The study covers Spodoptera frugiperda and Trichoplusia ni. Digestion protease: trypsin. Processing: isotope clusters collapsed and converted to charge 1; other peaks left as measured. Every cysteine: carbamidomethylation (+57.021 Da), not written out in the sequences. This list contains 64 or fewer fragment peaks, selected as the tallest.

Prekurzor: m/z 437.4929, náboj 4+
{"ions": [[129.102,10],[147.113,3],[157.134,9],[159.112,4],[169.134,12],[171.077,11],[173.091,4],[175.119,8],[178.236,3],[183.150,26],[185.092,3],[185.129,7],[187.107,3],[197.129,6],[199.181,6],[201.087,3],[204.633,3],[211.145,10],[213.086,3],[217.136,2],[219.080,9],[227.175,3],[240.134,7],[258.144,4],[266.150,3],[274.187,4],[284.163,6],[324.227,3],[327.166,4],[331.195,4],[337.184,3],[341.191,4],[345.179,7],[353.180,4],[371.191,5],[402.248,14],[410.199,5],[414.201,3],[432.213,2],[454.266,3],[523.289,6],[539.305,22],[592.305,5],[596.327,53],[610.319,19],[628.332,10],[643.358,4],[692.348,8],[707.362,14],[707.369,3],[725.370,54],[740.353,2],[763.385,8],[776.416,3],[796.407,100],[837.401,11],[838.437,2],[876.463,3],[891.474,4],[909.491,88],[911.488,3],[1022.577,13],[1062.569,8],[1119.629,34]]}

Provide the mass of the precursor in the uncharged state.
That works out to 1745.942 Da: (m/z − 1.00728) × 4.

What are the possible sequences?
EKPVSSPILAEGHQVR
Estimated confidence: 99%

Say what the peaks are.
LA-CO internal	157.134
VS-CO internal	159.112
PV-CO internal	169.134
AE-CO internal	173.091
y1	175.119
PI-CO internal	183.150
SP internal	185.092
LA internal	185.129
VS internal	187.107
PV internal	197.129
IL-CO internal	199.181
AE internal	201.087
PI internal	211.145
IL internal	227.175
b2-H2O	240.134
b2	258.144
PVS-H2O internal	266.150
y2	274.187
PVS internal	284.163
PIL internal	324.227
b3-H2O	337.184
PVSS internal	371.191
y3	402.248
b4	454.266
b5-H2O	523.289
y4	539.305
y5	596.327
b6-H2O	610.319
b6	628.332
y6-H2O	707.362
b7-H2O	707.369
y7	796.407
y8-H2O	891.474
y8	909.491
y10	1119.629